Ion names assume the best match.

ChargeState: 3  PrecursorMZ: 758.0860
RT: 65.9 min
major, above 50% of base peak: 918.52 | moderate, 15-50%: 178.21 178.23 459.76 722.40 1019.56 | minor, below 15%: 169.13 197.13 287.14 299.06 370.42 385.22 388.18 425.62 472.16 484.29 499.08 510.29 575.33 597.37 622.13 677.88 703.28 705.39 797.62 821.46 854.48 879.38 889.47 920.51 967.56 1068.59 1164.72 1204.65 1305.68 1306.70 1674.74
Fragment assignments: 918.52 = y7, 722.40 = y5, 459.76 = y7^2, 1019.56 = y8, 575.33 = y4, 1204.65 = y10, 385.22 = b3, 484.29 = b4, 967.56 = b8, 510.29 = y8^2, 1306.70 = y11+i, 821.46 = y6, 1305.68 = y11, 169.13 = int(PV-CO), 197.13 = int(PV), 597.37 = b5, 854.48 = b7, 287.14 = int(TGQ), 677.88 = b12^2
Interpretation: AAK(+114.04)VLEQLTGQTPVFSK(+114.04)AR
Certainty: 90%
Alternative assignments: none close
Modifications: a diglycine remnant of ubiquitin on K3 and a diglycine remnant of ubiquitin on K17
Calculated mass: 2271.2335 Da
Precursor error: +1.2 ppm
Share of listed intensity explained: 70%
Cleavages seen: 11 of 18
Measured neutral mass: 2271.236 Da
Order not shown by the fragments: A1-K3, E6-Q7, G10-Q11, S16-R19

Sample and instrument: The material is from Homo sapiens. Sample conditions: strain: HEK293T; material: cells; genotype: mysterin RZ finger mutant (H4509A) overexpression; extract: K-ε-GG ubiquitin remnant peptide enrichment. The enzyme used for digestion was trypsin. For these measurements the instrument was Orbitrap Fusion Lumos and fragmentation was done by HCD.